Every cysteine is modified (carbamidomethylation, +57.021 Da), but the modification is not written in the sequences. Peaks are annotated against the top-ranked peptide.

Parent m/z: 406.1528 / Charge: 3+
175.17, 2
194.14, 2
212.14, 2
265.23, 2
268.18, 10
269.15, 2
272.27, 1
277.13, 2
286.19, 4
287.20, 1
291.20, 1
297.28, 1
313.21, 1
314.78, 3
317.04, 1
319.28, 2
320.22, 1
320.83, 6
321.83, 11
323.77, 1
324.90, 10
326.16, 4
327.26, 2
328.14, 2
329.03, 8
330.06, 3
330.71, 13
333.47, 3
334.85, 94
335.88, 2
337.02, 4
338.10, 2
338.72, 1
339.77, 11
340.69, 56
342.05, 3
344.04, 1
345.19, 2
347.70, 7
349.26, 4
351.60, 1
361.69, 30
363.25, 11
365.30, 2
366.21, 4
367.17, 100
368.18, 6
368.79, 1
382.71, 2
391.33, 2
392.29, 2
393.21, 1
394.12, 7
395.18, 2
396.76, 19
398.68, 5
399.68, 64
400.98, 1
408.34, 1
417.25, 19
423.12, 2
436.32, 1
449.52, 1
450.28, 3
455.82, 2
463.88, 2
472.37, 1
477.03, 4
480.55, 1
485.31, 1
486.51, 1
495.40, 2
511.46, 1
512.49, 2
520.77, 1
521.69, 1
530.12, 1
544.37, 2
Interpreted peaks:
- 175.17: y1+
Best hit: S(+79.97)SGAAPT(+79.97)YFR, 55%; else SS(+79.97)GAAPT(+79.97)YFR, 25%
From protein: 85/88 kDa calcium-independent phospholipase A2 (Pla2g6, P97819)
Protein's organism: Mus musculus
Observed mass: 1215.437 Da

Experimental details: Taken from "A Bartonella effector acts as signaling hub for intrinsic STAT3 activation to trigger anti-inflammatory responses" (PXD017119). The sample comes from Mus musculus. Instrument of acquisition: LTQ Orbitrap Elite. Fragment m/z values are accurate only to about 0.5.